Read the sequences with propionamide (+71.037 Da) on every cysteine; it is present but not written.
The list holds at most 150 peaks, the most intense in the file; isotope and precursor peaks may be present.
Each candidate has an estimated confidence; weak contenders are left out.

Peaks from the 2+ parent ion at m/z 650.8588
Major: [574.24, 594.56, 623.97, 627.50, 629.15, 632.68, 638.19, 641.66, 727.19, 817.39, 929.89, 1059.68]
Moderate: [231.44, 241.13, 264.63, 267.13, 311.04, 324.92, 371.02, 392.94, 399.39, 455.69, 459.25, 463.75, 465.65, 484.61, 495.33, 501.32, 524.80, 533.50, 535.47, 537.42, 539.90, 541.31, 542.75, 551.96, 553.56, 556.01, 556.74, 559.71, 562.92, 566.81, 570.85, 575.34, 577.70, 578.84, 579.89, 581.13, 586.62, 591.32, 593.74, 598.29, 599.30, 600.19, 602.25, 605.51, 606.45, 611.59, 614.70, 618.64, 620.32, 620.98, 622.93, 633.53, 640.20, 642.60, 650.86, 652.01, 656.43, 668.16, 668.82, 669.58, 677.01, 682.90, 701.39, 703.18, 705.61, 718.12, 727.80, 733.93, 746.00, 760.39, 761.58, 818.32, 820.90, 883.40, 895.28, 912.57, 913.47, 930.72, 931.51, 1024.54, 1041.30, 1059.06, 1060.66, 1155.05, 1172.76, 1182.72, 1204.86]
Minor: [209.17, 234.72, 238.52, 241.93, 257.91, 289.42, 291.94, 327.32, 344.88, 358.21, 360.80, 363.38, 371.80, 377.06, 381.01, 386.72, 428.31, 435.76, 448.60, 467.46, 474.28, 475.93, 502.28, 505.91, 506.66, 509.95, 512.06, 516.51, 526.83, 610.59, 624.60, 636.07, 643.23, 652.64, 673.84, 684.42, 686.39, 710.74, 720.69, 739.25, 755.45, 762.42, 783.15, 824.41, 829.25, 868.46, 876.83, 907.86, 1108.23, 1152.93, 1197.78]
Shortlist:
  IKELGGEPTTQK, probability 99%
Mods: none
Formula: C56H97N15O20
Precursor error: -0.3 ppm
Intensity explained: 29%
Bonds covered: 8 of 11
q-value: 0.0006
Protein match: Bacterioferritin (Defa_09500, A0ABQ0E6V6)
Protein positions: 67-78
Order not fixed by the main ion series: T9-K12
Fragment assignments:
- y5+, 574.24
- y7+, 760.39
- y8+, 817.39
- y10+, 1059.68
- y11++, 594.56
- b3+, 371.02
- b5+, 541.31
- b6+, 598.29
- b7+, 727.19
- b8+, 824.41
- y3-H2O+, 358.21
- y4-H2O+, 459.25
- p-H2O++, 641.66
- y5+ isotope, 575.34
- y7+ isotope, 761.58
- y8+ isotope, 818.32
- y10+ isotope, 1060.66

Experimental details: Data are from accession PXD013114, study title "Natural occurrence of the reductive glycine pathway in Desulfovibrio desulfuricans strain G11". Biological source: Desulfovibrio falkowii. Conditions of this sample: strain: G11 (DSM 7057); material: cells; medium: heterotrophic (acetate/H2/CO2/sulphate); time: late exponential phase. Cleaved with trypsin. The mass spectrometer used was LTQ Orbitrap, with CID as the fragmentation method. The fragment scans are low resolution (about ±0.5 m/z).